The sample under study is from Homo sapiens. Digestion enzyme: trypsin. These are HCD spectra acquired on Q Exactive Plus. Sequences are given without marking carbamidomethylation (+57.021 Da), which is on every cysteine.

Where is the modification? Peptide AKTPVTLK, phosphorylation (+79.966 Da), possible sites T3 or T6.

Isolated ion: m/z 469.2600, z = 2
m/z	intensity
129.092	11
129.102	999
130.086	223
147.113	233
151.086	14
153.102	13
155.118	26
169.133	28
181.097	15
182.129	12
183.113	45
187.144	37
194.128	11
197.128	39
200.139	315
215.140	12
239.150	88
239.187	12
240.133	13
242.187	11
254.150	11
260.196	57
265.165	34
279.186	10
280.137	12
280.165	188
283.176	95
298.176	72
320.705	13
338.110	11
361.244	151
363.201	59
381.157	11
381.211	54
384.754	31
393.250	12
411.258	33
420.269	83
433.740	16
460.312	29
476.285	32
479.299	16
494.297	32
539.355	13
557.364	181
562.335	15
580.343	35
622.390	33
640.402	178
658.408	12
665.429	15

Evidence: y(3) at 361.244, y(4) at 460.312 and y(5) at 557.364. Fits T3. Does not fit T6. The answer is T3, corresponding to AKT(+79.97)PVTLK.

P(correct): 99%
Peak identities:
129.10: y(1)-18
130.09: y(1)-17
147.11: y(1)
169.13: PV-28 internal
182.13: b(2)-18
183.11: b(2)-17
187.14: TL-28 internal
197.13: PV internal
200.14: b(2)
215.14: TL internal
242.19: y(2)-18
260.20: y(2)
279.19: y(5)(2+)
280.14: b(5)-18(2+)
280.17: PVT-18 internal
283.18: b(3)-98
298.18: PVT internal
320.71: y(6)-98(2+)
361.24: y(3)
384.75: y(7)-98(2+)
411.26: PVTL internal
420.27: p-98(2+)
433.74: y(7)(2+)
460.31: y(4)
479.30: b(5)-98
539.36: y(5)-18
557.36: y(5)
580.34: b(6)-98
640.40: y(6)-98